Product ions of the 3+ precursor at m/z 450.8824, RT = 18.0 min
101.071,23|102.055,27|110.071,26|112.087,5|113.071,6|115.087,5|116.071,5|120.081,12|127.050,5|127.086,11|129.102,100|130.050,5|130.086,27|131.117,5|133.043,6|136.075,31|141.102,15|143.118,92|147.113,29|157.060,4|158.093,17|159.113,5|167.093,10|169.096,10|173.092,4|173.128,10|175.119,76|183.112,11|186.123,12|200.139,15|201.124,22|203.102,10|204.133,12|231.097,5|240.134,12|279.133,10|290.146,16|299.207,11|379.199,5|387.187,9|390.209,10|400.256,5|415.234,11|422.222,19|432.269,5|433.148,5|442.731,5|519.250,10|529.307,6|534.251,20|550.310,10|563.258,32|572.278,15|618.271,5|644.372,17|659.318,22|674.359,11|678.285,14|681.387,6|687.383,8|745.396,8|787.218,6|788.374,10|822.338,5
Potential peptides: {"[+57.0215]-LKTEGSDLC[+57.0215]DR": 0.70}
Ion assignments:
- y1, 175.119
- y2, 290.146
- y4, 563.258
- y5, 678.285
- y7, 822.338
- b2, 299.207
- b3, 400.256
- b7, 788.374
- y1-NH3, 158.093
- y3-NH3, 433.148
- b2-H2O++, 141.102
- a1, 143.118
- imm. E, 102.055
- imm. R-NH3, 112.087
- imm. C(cam), 133.043

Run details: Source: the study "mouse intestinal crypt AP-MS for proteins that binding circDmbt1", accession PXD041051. The biological material was derived from Mus musculus. The sample: material: intestinal crypt protein extract; treatment: circDmbt1 RNA probe pull-down; extract: biotin RNA probe pull-down eluate. enzyme=trypsin. Instrument = Q Exactive; fragmentation = HCD.